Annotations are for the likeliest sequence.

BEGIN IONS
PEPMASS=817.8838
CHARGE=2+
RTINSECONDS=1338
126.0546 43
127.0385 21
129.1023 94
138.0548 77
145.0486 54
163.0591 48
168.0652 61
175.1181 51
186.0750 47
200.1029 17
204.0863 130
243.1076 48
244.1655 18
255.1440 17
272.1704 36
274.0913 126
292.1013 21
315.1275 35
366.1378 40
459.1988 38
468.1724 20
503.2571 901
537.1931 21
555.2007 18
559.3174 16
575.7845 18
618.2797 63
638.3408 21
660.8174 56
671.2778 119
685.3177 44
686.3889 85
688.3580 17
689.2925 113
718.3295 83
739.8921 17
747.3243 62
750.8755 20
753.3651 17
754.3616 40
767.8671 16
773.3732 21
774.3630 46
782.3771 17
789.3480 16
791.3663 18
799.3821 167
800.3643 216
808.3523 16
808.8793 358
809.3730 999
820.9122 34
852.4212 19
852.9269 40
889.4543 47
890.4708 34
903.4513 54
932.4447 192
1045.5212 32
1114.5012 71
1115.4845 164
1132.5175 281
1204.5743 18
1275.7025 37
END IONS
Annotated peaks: 175.1181 is y1, 503.2571 is y5, 618.2797 is y6, 747.3243 is y7, 932.4447 is y9, 1045.5212 is y10, 660.8174 is y13 2+, 718.3295 is y14 2+, 200.1029 is b2, 315.1275 is b3, 1132.5175 is b11, 685.3177 is b7-H2O, 1114.5012 is b11-H2O, 1115.4845 is b11-NH3, 808.8793 is precursor-H2O 2+, 809.3730 is precursor-NH3 2+
Ranked matches:
1) QADSTSIGKEDPGSSR (99%)
PTMs: none
Calculated monoisotopic mass: 1633.7544 Da
Precursor mass error: -0.8 ppm
Share of listed intensity explained: 60%
Backbone bonds with an ion: 8 of 15
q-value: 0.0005
From protein: G protein-regulated inducer of neurite outgrowth 1 (GPRIN1, Q7Z2K8)
Location: 160-175
Organism: Homo sapiens
Neutral mass: 1633.753 Da

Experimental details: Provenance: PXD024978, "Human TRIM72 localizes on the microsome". Species sampled: Homo sapiens. The study asks which vesicles human TRIM72 binds when it is overexpressed in cells. Strep-tagged human TRIM72 was expressed in HEK293T cells and affinity purified, and the microvesicle-containing size exclusion fraction was profiled by proteomics, followed by gene ontology analysis. There is one run and no group comparison. The sample: strain: HEK293T; material: TRIM72-bound microvesicle fraction (size exclusion chromatography); genotype: overexpression of 2xStrep-tagged human TRIM72; time: 48 h after transfection; extract: streptactin affinity purification and size exclusion fraction, FASP digest. Cleavage enzyme: trypsin. Instrument used: Q Exactive. Fragmentation used: HCD.